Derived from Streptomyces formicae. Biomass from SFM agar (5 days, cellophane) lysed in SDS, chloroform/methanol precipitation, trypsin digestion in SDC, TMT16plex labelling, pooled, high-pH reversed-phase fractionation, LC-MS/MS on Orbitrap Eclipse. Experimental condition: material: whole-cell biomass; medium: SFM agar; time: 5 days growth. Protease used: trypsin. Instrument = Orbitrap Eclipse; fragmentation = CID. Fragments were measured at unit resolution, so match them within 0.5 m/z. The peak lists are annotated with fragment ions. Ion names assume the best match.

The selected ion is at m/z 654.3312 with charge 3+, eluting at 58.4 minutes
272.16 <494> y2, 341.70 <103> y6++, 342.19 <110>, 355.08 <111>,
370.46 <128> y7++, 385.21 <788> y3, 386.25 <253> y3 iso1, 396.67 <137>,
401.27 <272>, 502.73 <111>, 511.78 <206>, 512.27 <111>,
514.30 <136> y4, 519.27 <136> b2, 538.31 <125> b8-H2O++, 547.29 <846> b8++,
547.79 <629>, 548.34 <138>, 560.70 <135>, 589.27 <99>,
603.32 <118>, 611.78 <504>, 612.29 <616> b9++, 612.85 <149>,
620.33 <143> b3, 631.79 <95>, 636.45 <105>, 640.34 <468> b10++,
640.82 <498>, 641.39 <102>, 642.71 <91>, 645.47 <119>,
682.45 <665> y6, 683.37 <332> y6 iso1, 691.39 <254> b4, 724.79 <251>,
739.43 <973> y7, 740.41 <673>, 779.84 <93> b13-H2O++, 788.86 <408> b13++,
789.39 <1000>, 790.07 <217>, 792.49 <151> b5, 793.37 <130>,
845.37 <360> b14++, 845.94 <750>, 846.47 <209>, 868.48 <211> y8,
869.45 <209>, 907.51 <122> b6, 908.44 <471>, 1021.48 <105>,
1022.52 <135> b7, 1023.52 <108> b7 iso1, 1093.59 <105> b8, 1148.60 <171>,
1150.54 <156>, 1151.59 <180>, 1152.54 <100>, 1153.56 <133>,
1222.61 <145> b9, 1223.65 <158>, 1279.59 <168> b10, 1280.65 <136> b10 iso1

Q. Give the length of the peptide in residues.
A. 16 amino acid residues.

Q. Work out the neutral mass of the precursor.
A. Multiplying (m/z − 1.00728) by 3 gives a neutral mass of 1959.972 Da.

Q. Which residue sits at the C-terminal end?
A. Arginine, symbol R.

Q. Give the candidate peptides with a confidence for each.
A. [+304.2071]-DVTATDDAEGPAELPR
Confidence: confident, 99%